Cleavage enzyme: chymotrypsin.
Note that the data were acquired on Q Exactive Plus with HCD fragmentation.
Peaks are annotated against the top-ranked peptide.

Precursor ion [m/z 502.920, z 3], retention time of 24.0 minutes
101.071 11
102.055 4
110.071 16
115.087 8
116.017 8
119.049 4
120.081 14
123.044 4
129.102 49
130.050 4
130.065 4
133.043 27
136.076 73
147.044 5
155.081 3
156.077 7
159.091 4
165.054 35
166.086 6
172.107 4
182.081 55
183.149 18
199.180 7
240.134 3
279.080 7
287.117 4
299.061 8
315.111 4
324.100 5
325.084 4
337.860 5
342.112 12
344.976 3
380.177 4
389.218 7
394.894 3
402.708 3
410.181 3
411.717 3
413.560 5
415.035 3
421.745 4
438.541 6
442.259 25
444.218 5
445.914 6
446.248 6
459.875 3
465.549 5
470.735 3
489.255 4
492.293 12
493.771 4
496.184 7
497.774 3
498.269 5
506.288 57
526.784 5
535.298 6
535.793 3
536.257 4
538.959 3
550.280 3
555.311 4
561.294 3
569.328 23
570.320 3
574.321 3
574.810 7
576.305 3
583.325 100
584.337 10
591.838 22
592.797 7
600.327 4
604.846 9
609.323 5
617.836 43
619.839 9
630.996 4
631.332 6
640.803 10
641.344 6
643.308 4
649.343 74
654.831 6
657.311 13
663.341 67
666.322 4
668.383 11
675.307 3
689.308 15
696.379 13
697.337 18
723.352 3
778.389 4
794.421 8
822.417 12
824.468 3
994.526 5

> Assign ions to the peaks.
583.325 is b10++, 136.076 is Y immonium, 663.341 is b11++, 506.288 is b8++, 182.081 is y1, 133.043 is C(cam) immonium, 442.259 is b7++, 697.337 is y11++, 342.112 is y2, 101.071 is Q immonium, 574.810 is b10-NH3++, 199.180 is a2, 496.184 is y4, 654.831 is b11-NH3++, 324.100 is y2-H2O, 315.111 is int(PGC[+57.0215]), 102.055 is E immonium, 497.774 is b8-NH3++, 574.321 is b10-H2O++

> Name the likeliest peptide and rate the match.
  ILRESQRQPGC[+57.0215]Y [0.99]

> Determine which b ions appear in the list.
b7, b8, b10 and b11.

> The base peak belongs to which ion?
The signal at m/z 583.325 is annotated b10++: the first 10 residues (ILRESQRQPG), charge 2+.